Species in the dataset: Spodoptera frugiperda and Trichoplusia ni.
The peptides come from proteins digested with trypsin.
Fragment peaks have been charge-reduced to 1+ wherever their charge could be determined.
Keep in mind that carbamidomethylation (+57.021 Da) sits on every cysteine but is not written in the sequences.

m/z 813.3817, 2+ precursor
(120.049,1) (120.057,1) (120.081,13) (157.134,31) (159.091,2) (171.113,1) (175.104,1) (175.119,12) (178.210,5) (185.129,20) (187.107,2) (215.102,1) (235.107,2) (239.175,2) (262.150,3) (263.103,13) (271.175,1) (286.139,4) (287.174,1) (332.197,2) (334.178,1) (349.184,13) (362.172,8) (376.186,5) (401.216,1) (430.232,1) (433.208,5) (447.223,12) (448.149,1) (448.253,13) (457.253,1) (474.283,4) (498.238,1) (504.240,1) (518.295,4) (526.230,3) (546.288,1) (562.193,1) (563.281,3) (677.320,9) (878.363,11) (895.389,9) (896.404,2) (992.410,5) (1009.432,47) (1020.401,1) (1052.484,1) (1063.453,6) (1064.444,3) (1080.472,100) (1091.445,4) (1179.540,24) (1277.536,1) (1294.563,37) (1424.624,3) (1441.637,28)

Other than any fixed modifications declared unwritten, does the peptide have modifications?
Reportable modification: yes; dioxidation on W8.

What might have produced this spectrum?
AIFDVANW[+31.9898]NDVSSR
Match probability: 0.90
Competing matches: none close

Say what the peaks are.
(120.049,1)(n/a) (120.057,1)(n/a) (120.081,13)(Imm-F) (157.134,31)(a2) (159.091,2)(Imm-W) (171.113,1)(internal-VA) (175.104,1)(n/a) (175.119,12)(y1) (178.210,5)(n/a) (185.129,20)(b2) (187.107,2)(internal-VS) (215.102,1)(internal-DV) (235.107,2)(internal-FD-CO) (239.175,2)(n/a) (262.150,3)(y2) (263.103,13)(internal-FD) (271.175,1)(n/a) (286.139,4)(internal-DVA) (287.174,1)(n/a) (332.197,2)(b3) (334.178,1)(n/a) (349.184,13)(y3) (362.172,8)(internal-FDV) (376.186,5)(internal-IFD) (401.216,1)(n/a) (430.232,1)(n/a) (433.208,5)(internal-FDVA) (447.223,12)(b4) (448.149,1)(internal-W[+31.9898]ND) (448.253,13)(y4) (457.253,1)(n/a) (474.283,4)(n/a) (498.238,1)(n/a) (504.240,1)(n/a) (518.295,4)(a5) (526.230,3)(n/a) (546.288,1)(b5) (562.193,1)(internal-NW[+31.9898]ND) (563.281,3)(y5) (677.320,9)(y6) (878.363,11)(y7-NH3) (895.389,9)(y7) (896.404,2)(n/a) (992.410,5)(y8-NH3) (1009.432,47)(y8) (1020.401,1)(n/a) (1052.484,1)(n/a) (1063.453,6)(y9-NH3) (1064.444,3)(n/a) (1080.472,100)(y9) (1091.445,4)(n/a) (1179.540,24)(y10) (1277.536,1)(y11-NH3) (1294.563,37)(y11) (1424.624,3)(n/a) (1441.637,28)(y12)

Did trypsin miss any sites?
There are none.

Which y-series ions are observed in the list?
y1, y2, y3, y4, y5, y6, y7, y8, y9, y10, y11 and y12.